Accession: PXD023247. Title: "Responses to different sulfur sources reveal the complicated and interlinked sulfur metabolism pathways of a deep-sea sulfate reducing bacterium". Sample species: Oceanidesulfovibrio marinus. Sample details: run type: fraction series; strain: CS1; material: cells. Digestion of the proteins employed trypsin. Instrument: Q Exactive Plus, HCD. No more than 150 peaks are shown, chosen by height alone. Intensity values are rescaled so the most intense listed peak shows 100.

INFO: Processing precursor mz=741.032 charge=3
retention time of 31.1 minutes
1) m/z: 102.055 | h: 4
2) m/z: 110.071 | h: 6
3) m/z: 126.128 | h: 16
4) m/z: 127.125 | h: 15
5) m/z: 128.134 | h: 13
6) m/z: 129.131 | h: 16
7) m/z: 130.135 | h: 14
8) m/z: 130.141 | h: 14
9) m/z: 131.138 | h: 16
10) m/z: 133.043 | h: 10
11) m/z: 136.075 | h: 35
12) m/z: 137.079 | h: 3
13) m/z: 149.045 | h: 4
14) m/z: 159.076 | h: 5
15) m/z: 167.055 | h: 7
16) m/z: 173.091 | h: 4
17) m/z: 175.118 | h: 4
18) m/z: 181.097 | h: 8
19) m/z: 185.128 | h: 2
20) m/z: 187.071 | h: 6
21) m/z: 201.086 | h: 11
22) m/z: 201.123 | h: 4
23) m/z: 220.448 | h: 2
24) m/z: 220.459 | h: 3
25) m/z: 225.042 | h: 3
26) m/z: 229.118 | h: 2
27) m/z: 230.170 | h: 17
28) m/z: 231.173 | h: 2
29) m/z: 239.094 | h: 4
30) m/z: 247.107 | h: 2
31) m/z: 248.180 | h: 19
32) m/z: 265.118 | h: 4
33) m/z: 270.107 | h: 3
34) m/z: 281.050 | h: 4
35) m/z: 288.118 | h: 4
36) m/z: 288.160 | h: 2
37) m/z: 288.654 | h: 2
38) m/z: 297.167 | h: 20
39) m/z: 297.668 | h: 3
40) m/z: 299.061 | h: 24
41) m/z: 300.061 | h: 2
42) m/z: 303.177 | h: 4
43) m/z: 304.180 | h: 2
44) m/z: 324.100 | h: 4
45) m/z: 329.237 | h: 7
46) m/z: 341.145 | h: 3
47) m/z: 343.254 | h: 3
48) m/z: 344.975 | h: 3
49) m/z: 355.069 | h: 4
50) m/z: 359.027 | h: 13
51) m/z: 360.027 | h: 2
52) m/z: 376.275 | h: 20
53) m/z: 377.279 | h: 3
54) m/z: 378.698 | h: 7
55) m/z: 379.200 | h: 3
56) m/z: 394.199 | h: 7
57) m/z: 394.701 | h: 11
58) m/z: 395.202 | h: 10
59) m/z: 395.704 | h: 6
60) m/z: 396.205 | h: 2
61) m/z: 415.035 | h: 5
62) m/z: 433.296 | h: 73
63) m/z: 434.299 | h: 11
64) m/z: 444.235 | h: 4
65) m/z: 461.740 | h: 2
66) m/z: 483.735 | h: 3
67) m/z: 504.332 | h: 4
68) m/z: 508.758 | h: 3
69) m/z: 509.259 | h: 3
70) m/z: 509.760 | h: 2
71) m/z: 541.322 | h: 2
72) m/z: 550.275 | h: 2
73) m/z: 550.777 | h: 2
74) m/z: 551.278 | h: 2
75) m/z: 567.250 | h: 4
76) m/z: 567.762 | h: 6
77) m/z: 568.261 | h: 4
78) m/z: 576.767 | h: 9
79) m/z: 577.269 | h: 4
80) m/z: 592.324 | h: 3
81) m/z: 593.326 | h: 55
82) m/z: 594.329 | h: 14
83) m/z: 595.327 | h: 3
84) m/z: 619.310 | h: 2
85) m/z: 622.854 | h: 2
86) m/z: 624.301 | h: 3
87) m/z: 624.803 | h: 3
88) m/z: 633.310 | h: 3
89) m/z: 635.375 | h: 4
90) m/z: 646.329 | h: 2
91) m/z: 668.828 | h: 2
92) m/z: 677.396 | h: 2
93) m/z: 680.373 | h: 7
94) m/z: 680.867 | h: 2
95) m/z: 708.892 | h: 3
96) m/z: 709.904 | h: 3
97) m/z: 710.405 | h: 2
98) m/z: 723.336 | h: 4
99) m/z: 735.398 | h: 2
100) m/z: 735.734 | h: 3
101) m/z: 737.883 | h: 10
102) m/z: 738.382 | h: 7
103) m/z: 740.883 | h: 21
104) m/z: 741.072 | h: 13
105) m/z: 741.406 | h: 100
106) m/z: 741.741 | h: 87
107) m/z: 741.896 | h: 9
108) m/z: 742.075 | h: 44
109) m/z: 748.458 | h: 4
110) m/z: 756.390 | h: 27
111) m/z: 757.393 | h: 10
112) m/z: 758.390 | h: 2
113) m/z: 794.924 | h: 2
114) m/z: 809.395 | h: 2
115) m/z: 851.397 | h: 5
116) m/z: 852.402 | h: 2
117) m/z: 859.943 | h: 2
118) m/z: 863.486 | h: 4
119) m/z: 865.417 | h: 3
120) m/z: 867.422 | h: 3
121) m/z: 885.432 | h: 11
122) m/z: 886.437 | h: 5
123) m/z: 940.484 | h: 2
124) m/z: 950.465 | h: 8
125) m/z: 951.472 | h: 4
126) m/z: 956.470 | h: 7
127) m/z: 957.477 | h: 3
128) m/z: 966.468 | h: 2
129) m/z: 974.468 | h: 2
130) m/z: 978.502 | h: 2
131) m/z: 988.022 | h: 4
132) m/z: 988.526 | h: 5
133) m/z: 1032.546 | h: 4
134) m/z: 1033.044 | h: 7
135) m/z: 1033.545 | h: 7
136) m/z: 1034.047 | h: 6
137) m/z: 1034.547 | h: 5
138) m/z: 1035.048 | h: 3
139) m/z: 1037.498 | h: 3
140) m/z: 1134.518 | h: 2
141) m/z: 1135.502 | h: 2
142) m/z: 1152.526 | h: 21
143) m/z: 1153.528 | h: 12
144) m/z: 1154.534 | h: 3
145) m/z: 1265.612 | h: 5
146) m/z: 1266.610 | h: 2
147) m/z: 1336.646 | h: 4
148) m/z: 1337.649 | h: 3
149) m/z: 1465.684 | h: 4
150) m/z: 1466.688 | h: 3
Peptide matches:
1) DATANLHQVSDIAEYC[+57.0215]GK[+229.1629], probability 0.99
Modified residues: carbamidomethylation on C16 and a TMT 6/10/11-plex tag on K18
Molecular formula: C91[13C]4H150N25[15N]O33S
Calculated monoisotopic mass: 2220.0684 Da
Cleavages seen: 13 of 17
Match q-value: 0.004
Source protein: 4-hydroxy-tetrahydrodipicolinate synthase (dapA, A0A6P1ZDE2)
Location: 163-180
Taxon: Oceanidesulfovibrio marinus
Stretches of unproven order: D1-A2, A4-H7
Ion assignments: 102.055 imm(E) | 110.071 imm(H) | 126.128 reporter | 127.125 reporter | 128.134 reporter | 129.131 reporter | 130.135 reporter | 130.141 reporter | 131.138 reporter | 133.043 imm(C(cam)) | 136.075 imm(Y) | 137.079 imm(Y) isotope | 159.076 a2 | 173.091 internal AT | 185.128 internal IA | 187.071 b2 | 201.086 internal AE | 201.123 internal DI-CO | 229.118 internal DI | 230.170 intact tag | 231.173 intact tag isotope | 270.107 b3-H2O | 288.118 b3 | 288.654 y3-NH3++ | 297.167 y3++ | 297.668 y3++ isotope | 324.100 internal YC[+57.0215] | 341.145 b4-H2O | 376.275 y1 | 377.279 y1 isotope | 378.698 y4++ | 379.200 y4++ isotope | 433.296 y2 | 434.299 y2 isotope | 567.762 b11-H2O++ | 568.261 b11-H2O++ isotope | 576.767 b11++ | 577.269 b11++ isotope | 593.326 y3 | 594.329 y3 isotope | 595.327 y3 2nd isotope | 624.301 b12-H2O++ | 624.803 b12-H2O++ isotope | 633.310 b12++ | 668.828 b13++ | 723.336 b7 | 738.382 y4-H2O | 756.390 y4 | 757.393 y4 isotope | 758.390 y4 2nd isotope | 809.395 y12-H2O++ | 851.397 b8 | 852.402 b8 isotope | 867.422 y5-H2O | 885.432 y5 | 886.437 y5 isotope | 950.465 b9 | 951.472 b9 isotope | 956.470 y6 | 957.477 y6 isotope | 1037.498 b10 | 1134.518 b11-H2O | 1135.502 b11-NH3 | 1152.526 b11 | 1153.528 b11 isotope | 1154.534 b11 2nd isotope | 1265.612 b12 | 1266.610 b12 isotope | 1336.646 b13 | 1337.649 b13 isotope | 1465.684 b14 | 1466.688 b14 isotope